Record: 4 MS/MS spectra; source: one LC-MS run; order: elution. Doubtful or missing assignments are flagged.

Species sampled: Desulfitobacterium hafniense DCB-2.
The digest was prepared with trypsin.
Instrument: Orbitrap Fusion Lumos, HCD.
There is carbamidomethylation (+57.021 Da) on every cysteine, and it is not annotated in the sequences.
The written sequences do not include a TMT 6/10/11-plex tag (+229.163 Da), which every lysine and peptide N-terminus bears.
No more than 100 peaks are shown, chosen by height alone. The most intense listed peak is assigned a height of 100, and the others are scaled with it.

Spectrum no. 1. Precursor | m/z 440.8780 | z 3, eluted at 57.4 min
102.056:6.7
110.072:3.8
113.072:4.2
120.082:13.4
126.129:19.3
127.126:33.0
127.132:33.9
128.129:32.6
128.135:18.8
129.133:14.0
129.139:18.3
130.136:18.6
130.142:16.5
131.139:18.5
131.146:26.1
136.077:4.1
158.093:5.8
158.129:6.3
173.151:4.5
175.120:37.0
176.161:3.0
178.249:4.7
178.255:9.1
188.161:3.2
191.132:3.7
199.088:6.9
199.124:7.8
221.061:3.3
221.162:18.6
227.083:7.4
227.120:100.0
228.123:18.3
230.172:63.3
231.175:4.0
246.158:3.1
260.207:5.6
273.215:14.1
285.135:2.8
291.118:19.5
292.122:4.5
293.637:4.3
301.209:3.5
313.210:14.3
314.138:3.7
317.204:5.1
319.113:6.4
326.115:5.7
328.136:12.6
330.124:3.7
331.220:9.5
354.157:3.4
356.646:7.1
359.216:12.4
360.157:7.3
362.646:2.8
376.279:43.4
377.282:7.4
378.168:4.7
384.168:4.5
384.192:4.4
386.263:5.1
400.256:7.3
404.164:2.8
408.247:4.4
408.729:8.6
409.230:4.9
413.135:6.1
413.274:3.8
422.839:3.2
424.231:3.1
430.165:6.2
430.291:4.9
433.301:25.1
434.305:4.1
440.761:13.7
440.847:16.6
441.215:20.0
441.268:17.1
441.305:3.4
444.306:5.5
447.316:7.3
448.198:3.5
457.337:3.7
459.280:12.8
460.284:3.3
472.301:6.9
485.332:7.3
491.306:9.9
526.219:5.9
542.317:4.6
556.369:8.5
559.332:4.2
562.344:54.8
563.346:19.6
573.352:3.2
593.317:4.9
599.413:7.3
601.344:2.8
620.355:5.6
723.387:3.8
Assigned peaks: none
Putative IDs: none found
Measured neutral mass: 1319.612 Da

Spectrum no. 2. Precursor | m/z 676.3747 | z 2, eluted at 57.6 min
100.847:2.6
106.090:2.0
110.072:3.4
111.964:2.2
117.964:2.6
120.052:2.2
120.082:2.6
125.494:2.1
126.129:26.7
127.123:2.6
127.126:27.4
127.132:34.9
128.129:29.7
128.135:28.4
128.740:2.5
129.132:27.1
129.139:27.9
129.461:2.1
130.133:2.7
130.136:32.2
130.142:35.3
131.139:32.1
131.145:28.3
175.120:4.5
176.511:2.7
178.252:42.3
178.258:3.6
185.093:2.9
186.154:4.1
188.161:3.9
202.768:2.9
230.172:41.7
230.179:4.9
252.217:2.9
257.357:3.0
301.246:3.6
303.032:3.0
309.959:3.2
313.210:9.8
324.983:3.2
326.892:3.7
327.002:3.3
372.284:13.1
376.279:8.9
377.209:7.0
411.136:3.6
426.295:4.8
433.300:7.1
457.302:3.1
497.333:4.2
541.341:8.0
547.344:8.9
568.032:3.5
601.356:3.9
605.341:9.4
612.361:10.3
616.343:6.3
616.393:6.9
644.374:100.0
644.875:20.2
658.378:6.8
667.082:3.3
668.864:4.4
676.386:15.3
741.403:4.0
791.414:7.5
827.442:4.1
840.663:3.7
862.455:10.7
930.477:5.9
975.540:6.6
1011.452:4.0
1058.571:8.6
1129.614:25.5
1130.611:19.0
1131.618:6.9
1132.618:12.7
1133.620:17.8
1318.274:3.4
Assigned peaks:
y1 376.279
y2 433.300
y3 547.344
y5 791.414
y6 862.455
y7 975.540
b1 377.209
y4-18 658.378
b2-64 426.295
b3-64 497.333
b4-64 612.361
b5-64 741.403
precursor-64^2 644.374
intact tag 230.172
reporter ion 126.129
reporter ion 127.123
reporter ion 127.126
reporter ion 127.132
reporter ion 128.129
reporter ion 128.135
reporter ion 129.132
reporter ion 129.139
reporter ion 130.133
reporter ion 130.136
reporter ion 130.142
reporter ion 131.139
reporter ion 131.145
precursor-64^2 iso1 644.875
Putative IDs: {"M[Oxidation]IADENGK": "90%"}
Mods: oxidation on M1
Theoretical neutral mass: 1350.7219 Da
Precursor error: +9.6 ppm
Bond coverage: 6 of 7
From protein: Putative GTP-binding protein (Dhaf_0124, B8FZB0)
Protein's organism: Desulfitobacterium hafniense
Measured neutral mass: 1350.735 Da

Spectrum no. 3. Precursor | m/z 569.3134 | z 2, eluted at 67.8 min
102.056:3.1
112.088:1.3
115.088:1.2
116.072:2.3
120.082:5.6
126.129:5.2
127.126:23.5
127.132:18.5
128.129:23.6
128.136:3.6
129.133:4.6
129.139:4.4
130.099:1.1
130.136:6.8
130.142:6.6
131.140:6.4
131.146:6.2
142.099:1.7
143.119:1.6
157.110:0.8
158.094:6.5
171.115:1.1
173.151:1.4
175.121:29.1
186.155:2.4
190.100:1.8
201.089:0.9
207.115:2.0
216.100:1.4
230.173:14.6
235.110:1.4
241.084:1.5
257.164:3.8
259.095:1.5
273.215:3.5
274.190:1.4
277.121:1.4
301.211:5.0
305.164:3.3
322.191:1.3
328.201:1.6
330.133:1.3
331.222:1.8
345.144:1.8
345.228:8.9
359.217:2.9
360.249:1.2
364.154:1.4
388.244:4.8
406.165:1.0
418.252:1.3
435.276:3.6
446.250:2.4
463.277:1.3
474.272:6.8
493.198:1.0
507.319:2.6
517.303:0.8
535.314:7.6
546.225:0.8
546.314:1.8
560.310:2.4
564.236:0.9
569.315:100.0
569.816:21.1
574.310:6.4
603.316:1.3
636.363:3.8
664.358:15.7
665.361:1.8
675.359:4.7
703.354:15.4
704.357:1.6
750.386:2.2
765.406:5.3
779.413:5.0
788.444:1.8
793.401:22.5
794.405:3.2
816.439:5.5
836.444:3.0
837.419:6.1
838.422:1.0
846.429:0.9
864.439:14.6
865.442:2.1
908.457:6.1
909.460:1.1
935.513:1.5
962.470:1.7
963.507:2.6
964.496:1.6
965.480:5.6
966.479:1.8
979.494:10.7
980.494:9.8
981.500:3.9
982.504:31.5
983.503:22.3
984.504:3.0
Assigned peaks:
y1 175.121
y2 274.190
y3 345.228
y4 474.272
y5 603.316
y6 750.386
y7 837.419
b1 301.211
b2 388.244
b3 535.314
b4 664.358
b5 793.401
b6 864.439
b7 963.507
y1-18 157.110
y1-17 158.094
y2-17 257.164
y3-17 328.201
b3-18 517.303
b6-18 846.429
a1 273.215
a2 360.249
a3 507.319
a4 636.363
a5 765.406
a6 836.444
a7 935.513
precursor-18^2 560.310
precursor^2 569.315
AV-28 internal 143.119
AV internal 171.115
EA internal 201.089
SF-28 internal 207.115
SF internal 235.110
EE-18 internal 241.084
EE internal 259.095
FE internal 277.121
EEA internal 330.133
SFE internal 364.154
FEE internal 406.165
SFEE internal 493.198
imm(E) 102.056
imm(R-17) 112.088
imm(F) 120.082
intact tag 230.173
reporter ion 126.129
reporter ion 127.126
reporter ion 127.132
reporter ion 128.129
reporter ion 128.136
reporter ion 129.133
reporter ion 129.139
reporter ion 130.136
reporter ion 130.142
reporter ion 131.140
reporter ion 131.146
precursor^2 iso1 569.816
b4 iso1 665.361
b5 iso1 794.405
y7 iso1 838.422
b6 iso1 865.442
Putative IDs: {"ASFEEAVR": "98%"}
Mods: only the fixed ones
Theoretical neutral mass: 1136.6029 Da
Precursor error: +8.2 ppm
Bond coverage: 7 of 7
From protein: Stage IV sporulation protein A (Dhaf_3378, B8G2P6)
Protein's organism: Desulfitobacterium hafniense
Measured neutral mass: 1136.612 Da

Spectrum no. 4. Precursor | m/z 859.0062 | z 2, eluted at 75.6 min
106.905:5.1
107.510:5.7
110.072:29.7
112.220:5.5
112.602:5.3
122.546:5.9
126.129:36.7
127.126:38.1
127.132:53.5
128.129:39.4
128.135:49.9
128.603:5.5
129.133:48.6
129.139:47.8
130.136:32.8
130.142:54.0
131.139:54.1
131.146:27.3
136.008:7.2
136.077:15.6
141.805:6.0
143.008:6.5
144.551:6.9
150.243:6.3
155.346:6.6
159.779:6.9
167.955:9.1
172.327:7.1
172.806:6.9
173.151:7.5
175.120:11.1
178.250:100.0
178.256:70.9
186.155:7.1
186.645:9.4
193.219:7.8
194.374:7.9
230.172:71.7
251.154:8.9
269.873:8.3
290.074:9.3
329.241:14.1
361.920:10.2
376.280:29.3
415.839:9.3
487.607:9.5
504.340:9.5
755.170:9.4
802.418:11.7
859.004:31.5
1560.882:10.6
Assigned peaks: none
Putative IDs: unknown
Measured neutral mass: 1715.998 Da